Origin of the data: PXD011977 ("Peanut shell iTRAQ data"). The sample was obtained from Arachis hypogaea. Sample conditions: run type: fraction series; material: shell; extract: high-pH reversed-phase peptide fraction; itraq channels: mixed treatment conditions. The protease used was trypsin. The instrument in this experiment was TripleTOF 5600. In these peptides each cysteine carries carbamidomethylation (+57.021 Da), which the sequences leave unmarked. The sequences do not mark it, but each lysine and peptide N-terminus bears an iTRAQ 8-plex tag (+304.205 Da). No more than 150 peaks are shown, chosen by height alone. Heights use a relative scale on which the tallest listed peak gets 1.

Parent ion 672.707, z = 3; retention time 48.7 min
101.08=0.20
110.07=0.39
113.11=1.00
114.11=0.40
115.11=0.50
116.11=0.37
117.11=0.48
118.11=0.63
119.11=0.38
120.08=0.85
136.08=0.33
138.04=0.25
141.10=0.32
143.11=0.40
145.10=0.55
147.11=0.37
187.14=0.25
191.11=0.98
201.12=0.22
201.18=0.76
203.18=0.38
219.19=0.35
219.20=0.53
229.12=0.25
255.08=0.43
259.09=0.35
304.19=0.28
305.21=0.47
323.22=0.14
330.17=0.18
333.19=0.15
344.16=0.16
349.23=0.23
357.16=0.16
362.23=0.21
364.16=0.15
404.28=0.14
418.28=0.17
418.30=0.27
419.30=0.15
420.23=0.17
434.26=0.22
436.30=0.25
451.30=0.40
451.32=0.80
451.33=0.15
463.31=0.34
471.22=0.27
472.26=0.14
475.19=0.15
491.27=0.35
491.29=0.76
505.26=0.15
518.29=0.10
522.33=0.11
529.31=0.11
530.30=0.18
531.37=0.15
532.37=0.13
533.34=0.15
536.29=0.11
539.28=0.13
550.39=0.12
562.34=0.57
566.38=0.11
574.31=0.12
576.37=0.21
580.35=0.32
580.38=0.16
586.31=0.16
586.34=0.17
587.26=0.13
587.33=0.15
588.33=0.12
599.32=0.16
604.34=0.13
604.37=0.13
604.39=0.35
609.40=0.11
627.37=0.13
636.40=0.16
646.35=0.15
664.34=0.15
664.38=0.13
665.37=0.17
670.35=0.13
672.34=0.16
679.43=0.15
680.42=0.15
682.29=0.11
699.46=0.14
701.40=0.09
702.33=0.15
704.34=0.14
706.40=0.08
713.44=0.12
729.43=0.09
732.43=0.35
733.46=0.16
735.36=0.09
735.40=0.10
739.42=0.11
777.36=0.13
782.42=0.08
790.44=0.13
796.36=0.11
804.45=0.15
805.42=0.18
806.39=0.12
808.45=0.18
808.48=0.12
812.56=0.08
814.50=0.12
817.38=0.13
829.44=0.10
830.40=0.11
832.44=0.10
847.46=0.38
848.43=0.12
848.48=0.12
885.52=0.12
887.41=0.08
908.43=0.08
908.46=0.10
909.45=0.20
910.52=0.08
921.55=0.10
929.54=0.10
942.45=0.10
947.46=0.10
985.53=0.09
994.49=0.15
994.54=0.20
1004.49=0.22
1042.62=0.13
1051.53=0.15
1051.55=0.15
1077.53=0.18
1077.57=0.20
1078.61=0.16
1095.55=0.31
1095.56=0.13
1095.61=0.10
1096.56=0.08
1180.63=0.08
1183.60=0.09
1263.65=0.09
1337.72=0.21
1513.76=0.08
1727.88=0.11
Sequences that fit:
1. WIQDFTLEVEK: confident
Molecular formula: C80[13C]14H146N20[15N]2O26
Calculated mass: 2015.1189 Da
Intensity explained: 26%
Backbone bonds with an ion: 10 of 10
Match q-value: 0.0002
Fragment ions: 113.11 = reporter, 114.11 = reporter, 115.11 = reporter, 116.11 = reporter, 117.11 = reporter, 118.11 = reporter, 119.11 = reporter, 451.32 = y1+, 491.29 = b1+, 562.34 = y2-H2O+, 576.37 = a2+, 580.35 = y2+, 604.37 = b2+, 679.43 = y3+, 732.43 = b3+, 790.44 = y4-H2O+, 808.48 = y4+, 829.44 = b4-H2O+, 847.46 = b4+, 921.55 = y5+, 994.54 = b5+, 1077.57 = b6-H2O+, 1095.56 = b6+, 1096.56 = b6+ isotope, 1337.72 = b8+